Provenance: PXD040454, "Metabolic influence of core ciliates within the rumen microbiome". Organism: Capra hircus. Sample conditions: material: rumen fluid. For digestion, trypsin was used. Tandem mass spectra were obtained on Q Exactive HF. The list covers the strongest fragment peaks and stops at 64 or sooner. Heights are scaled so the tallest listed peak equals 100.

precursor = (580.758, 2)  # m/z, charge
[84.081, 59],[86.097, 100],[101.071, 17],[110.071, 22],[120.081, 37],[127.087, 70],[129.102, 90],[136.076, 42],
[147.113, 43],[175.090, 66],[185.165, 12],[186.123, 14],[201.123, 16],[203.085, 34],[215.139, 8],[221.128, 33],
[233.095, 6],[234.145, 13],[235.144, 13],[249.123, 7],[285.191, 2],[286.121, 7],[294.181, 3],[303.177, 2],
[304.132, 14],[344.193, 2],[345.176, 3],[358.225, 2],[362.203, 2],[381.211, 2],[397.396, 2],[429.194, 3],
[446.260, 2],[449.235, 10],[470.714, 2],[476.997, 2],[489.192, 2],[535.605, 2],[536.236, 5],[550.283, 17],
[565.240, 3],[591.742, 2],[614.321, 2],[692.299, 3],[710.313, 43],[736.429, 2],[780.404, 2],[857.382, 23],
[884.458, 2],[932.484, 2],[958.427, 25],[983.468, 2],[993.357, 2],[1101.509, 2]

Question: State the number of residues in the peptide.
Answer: Number of residues: 10.

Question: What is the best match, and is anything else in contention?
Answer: AMTFC(cam)TSQSK
Confidence in the match: very strong

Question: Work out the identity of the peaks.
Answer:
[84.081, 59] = immonium K-17,[86.097, 100] = ?,[101.071, 17] = immonium Q,[110.071, 22] = ?,[120.081, 37] = immonium F,[127.087, 70] = ?,[129.102, 90] = y1-18,[136.076, 42] = ?,
[147.113, 43] = y1,[175.090, 66] = a2,[185.165, 12] = ?,[186.123, 14] = ?,[201.123, 16] = ?,[203.085, 34] = b2,[215.139, 8] = ?,[221.128, 33] = ?,
[233.095, 6] = ?,[234.145, 13] = y2,[235.144, 13] = ?,[249.123, 7] = ?,[285.191, 2] = ?,[286.121, 7] = b3-18,[294.181, 3] = ?,[303.177, 2] = ?,
[304.132, 14] = b3,[344.193, 2] = y3-18,[345.176, 3] = y3-17,[358.225, 2] = ?,[362.203, 2] = y3,[381.211, 2] = ?,[397.396, 2] = ?,[429.194, 3] = y7^2+,
[446.260, 2] = ?,[449.235, 10] = y4,[470.714, 2] = y8-18^2+,[476.997, 2] = ?,[489.192, 2] = ?,[535.605, 2] = ?,[536.236, 5] = y9-18^2+,[550.283, 17] = y5,
[565.240, 3] = ?,[591.742, 2] = ?,[614.321, 2] = ?,[692.299, 3] = y6-18,[710.313, 43] = y6,[736.429, 2] = ?,[780.404, 2] = ?,[857.382, 23] = y7,
[884.458, 2] = ?,[932.484, 2] = ?,[958.427, 25] = y8,[983.468, 2] = ?,[993.357, 2] = ?,[1101.509, 2] = ?